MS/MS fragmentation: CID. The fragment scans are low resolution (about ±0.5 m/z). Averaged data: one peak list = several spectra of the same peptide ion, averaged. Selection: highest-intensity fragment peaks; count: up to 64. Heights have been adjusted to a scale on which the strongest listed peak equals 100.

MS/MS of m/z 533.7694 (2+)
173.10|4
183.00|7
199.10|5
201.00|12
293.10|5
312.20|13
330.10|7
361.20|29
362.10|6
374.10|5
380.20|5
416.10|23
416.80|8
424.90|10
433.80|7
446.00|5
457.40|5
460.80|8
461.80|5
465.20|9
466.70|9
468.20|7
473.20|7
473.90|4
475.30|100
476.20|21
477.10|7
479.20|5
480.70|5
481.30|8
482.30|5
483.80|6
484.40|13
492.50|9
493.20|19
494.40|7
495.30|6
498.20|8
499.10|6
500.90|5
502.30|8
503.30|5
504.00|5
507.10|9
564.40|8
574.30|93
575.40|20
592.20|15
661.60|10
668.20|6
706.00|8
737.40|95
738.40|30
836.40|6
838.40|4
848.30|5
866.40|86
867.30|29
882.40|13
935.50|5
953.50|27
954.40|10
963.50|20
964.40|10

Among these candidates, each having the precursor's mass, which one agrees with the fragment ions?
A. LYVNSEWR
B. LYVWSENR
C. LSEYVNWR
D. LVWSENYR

C, which is LSEYVNWR.

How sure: firm
Ions assigned:
* 361.20 = y2 +WR
* 475.30 = y3 +N
* 574.30 = y4 +V
* 737.40 = y5 +Y
* 866.40 = y6 +E
* 433.80 = y6++
* 953.50 = y7 +S
* 201.00 = b2 +LS
* 330.10 = b3 +E
* 493.20 = b4 +Y
* 592.20 = b5 +V
* 848.30 = y6-H2O
* 424.90 = y6-H2O++
* 935.50 = y7-H2O
* 312.20 = b3-H2O
* 173.10 = a2
* 465.20 = a4
* 362.10 = y2 isotope
* 476.20 = y3 isotope
* 494.40 = b4 isotope
* 575.40 = y4 isotope
* 738.40 = y5 isotope
* 867.30 = y6 isotope
* 954.40 = y7 isotope